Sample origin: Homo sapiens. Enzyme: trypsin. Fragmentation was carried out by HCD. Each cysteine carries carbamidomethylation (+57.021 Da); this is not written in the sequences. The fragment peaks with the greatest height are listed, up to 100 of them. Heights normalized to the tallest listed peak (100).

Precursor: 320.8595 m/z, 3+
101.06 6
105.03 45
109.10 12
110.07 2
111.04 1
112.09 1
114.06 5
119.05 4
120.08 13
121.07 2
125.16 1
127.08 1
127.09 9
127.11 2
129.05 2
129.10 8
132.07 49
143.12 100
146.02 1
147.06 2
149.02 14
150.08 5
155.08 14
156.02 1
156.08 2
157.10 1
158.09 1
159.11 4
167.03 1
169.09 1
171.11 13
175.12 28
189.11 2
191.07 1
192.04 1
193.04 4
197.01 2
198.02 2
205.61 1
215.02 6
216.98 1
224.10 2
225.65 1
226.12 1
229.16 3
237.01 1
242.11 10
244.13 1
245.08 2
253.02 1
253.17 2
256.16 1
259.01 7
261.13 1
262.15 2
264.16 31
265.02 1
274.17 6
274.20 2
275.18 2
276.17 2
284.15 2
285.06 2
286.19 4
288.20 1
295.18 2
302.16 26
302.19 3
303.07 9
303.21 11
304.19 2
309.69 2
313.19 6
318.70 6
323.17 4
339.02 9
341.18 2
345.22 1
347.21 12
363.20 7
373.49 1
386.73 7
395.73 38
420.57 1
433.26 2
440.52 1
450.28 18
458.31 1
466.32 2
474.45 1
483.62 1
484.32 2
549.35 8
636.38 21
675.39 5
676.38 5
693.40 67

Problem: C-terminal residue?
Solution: It is arginine (R).

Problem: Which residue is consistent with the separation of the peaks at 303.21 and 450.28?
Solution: The step is 147.07; phenylalanine (F) has residue mass 147.07 and matches it.

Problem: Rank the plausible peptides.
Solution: {"GIPGSVFKR": "confident, 99%"}

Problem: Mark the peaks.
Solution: immonium R-NH3 at 112.09; immonium F at 120.08; int. PG-CO at 127.09; a2+ at 143.12; int. PG at 155.08; y1-NH3+ at 158.09; b2+ at 171.11; y1+ at 175.12; int. PGS-H2O at 224.10; y3++ at 225.65; int. GSV-H2O at 226.12; int. PGS at 242.11; int. GSV at 244.13; y7+++ at 264.16; y4++ at 275.18; int. FK at 276.17; y2-NH3+ at 286.19; y2+ at 303.21; y5-H2O++ at 309.69; y5++ at 318.70; int. PGSV at 341.18; y6++ at 347.21; y7-H2O++ at 386.73; y7++ at 395.73; y3-NH3+ at 433.26; y3+ at 450.28; y4+ at 549.35; y5+ at 636.38; y6-H2O+ at 675.39; y6-NH3+ at 676.38; y6+ at 693.40